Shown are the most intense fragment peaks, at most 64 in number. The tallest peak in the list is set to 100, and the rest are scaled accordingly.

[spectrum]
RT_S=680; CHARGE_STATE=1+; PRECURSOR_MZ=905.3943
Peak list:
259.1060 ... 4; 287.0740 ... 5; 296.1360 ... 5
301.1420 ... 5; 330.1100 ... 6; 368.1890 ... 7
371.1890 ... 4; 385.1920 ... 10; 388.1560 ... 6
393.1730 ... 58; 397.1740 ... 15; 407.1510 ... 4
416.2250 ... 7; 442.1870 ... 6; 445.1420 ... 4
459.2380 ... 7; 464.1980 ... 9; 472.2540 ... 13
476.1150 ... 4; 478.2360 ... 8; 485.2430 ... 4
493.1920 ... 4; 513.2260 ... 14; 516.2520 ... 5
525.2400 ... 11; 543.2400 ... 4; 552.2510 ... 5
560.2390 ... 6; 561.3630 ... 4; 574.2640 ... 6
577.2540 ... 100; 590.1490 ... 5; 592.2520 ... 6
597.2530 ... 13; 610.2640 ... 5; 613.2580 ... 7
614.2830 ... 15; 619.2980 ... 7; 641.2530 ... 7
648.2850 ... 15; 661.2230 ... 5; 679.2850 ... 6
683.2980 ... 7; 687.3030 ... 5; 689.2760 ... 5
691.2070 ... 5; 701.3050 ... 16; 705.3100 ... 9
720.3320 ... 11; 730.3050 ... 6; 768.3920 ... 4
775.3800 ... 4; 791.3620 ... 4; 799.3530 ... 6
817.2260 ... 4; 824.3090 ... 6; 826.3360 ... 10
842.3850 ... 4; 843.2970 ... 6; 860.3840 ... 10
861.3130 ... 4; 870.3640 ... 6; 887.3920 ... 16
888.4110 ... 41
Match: AEGAPSPNY
How sure: very high
Mods: none
Elemental formula: C39H56N10O15
Calculated monoisotopic mass: 904.3927 Da
Error: -6.2 ppm
Bonds covered: 5 of 8
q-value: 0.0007
Organism: Homo sapiens
Observed mass: 904.387 Da
Stretches of unproven order: A1-E2, P5-S6, N8-Y9
Explained peaks:
393.1730,y3
513.2260,b6
560.2390,y5-NH3
577.2540,y5
592.2520,b7-H2O
610.2640,b7
648.2850,y6
687.3030,y7-H2O
705.3100,y7
887.3920,p-H2O

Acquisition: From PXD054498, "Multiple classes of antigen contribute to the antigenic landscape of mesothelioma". This sample is of Homo sapiens origin. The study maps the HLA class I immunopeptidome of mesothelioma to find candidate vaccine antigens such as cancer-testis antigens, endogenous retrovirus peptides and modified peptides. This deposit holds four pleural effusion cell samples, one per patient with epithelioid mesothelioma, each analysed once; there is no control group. Conditions of this sample: material: pleural effusion cells; clinical group: epithelioid malignant pleural mesothelioma; extract: HLA class I peptides (W6/32 immunoprecipitation). The peptides under study were measured in the absence of a protease digestion step. Mass spectrometer: Bruker Daltonics timsTOF series.